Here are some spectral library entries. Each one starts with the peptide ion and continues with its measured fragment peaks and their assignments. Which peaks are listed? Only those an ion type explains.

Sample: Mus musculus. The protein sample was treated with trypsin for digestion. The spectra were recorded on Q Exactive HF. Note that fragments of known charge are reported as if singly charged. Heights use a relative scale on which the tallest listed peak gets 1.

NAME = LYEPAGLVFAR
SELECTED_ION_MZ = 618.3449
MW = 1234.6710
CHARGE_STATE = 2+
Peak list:
143.118,0.02 = int(GL-CO)
169.097,0.02 = int(PA)
171.113,0.03 = int(GL)
175.119,0.03 = y1
226.118,0.04 = int(PAG)
242.150,0.05 = int(AGL)
249.160,0.47 = a2
277.155,0.22 = b2
393.224,0.04 = y3
406.198,0.04 = b3
492.294,0.14 = y4
662.399,0.09 = y6
733.434,0.05 = y7
830.488,1.00 = y8
959.530,0.25 = y9
$$$$
Reliability: 99%